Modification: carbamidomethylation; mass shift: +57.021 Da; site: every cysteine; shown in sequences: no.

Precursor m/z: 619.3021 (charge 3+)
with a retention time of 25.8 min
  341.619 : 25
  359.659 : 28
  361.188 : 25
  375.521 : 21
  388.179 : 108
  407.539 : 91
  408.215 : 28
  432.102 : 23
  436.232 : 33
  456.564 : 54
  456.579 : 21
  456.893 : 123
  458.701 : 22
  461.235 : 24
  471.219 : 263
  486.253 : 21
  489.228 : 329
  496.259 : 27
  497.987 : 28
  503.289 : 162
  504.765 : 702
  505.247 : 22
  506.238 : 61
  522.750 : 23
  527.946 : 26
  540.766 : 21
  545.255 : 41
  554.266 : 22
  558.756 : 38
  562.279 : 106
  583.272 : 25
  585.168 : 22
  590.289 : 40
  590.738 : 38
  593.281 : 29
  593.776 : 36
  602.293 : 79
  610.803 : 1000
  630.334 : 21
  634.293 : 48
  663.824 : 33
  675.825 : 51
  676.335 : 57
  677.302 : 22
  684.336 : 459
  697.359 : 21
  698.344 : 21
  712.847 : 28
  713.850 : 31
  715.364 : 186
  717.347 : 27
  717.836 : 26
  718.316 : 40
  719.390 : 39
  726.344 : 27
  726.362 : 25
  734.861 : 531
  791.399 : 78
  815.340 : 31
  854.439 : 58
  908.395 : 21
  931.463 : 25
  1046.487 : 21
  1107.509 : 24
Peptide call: (pyro)-EYITFPDHRPDQISR
Assignment confidence: 75%
Next best: none in contention
Measured neutral mass: 1854.884 Da
Peak identities:
388.179: b3+
436.232: y7++
461.235: a4+
471.219: b4-H2O+
486.253: y4-NH3+
489.228: b4+
496.259: y8-NH3++
503.289: y4+
504.765: y8++
506.238: int PDHR
562.279: y9++
602.293: y10-NH3++
610.803: y10++
675.825: y11-NH3++
677.302: b11++
684.336: y11++
697.359: y6-H2O+
698.344: y6-NH3+
715.364: y6+
718.316: int PDHRPD
726.344: y12-NH3++
734.861: y12++
791.399: y13++
854.439: y7-NH3+

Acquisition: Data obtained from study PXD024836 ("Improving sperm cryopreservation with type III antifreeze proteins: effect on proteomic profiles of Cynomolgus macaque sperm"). The sample: organism: Macaca fascicularis; material: sperm. Protease used: trypsin. Instrument: timsTOF Pro.